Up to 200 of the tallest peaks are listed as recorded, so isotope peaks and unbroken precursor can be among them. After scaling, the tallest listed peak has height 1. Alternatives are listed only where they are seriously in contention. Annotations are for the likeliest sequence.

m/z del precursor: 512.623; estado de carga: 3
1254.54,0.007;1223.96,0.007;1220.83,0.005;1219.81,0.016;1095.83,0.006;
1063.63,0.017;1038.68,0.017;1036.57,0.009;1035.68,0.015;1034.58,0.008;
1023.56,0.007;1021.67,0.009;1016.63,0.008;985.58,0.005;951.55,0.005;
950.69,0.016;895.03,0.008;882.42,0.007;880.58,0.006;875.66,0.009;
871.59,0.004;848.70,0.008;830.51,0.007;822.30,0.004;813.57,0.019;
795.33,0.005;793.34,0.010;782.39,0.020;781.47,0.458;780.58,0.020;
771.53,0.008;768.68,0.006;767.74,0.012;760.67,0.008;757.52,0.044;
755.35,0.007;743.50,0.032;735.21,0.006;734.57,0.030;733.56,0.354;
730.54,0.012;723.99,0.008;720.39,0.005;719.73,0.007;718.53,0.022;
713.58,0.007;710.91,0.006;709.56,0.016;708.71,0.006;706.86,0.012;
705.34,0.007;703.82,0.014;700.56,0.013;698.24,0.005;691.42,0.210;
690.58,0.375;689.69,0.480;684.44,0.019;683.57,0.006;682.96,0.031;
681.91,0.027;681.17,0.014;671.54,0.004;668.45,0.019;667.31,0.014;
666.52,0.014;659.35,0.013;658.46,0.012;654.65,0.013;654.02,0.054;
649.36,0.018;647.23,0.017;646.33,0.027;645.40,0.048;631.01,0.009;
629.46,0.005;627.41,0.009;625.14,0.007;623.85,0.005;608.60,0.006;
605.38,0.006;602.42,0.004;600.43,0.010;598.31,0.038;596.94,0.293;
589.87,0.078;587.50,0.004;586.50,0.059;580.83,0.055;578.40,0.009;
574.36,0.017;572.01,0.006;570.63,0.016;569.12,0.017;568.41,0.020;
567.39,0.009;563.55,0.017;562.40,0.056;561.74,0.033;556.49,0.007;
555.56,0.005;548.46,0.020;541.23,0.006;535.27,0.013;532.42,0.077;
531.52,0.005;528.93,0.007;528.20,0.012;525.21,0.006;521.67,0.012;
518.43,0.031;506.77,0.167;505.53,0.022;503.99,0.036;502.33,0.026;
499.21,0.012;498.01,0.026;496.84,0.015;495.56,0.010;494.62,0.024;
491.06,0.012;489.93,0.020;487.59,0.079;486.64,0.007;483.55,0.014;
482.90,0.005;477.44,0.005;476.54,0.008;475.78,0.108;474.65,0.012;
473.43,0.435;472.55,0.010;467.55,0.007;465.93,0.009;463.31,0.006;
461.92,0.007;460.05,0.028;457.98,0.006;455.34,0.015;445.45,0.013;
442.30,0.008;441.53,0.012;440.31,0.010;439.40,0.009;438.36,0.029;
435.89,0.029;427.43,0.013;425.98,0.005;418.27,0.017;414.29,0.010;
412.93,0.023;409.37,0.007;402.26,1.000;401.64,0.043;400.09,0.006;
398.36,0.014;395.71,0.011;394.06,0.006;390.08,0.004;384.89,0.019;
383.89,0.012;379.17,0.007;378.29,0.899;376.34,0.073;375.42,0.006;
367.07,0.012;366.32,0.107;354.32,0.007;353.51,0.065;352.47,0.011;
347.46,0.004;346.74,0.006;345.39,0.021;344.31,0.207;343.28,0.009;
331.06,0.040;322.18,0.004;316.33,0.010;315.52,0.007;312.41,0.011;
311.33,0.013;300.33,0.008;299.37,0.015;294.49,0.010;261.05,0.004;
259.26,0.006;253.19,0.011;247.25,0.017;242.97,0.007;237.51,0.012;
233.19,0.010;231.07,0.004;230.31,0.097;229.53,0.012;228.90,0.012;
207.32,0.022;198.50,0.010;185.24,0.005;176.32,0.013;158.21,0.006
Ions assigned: [(376.34, "y1 +K(tmt)"), (473.43, "y2 +P"), (586.50, "y3 +L"), (733.56, "y4 +F"), (435.89, "y5^2 +D(na)"), (548.46, "y7^2 +PQ"), (596.94, "y8^2 +P"), (344.31, "b1 +(tmt)-N"), (402.26, "b5^2"), (475.78, "b6^2 +F"), (532.42, "b7^2 +L"), (580.83, "b8^2 +P"), (506.77, "p-H2O^3"), (587.50, "y3 13C"), (734.57, "y4 13C")]
Best hit: (tmt)-NPPQDFLPK(tmt) with a sodium ion in place of a proton (+21.982 Da); the site is not settled
Confidence: 0.90
Protein: MICOS complex subunit Mic27 (Apool, Q78IK4); Protein positions: 106-114; Neutral mass: 1534.847 Da

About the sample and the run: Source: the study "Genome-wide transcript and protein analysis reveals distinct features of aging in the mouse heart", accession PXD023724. Sample from Mus musculus. Experimental condition: strain: Diversity Outbred; material: heart; mixed in run: 10 mice of ages 6, 12 and 18 months, both sexes. Proteins were cut into peptides with trypsin. Run on Orbitrap Fusion, fragmented with CID. Expect fragment mass errors of up to 0.5 m/z.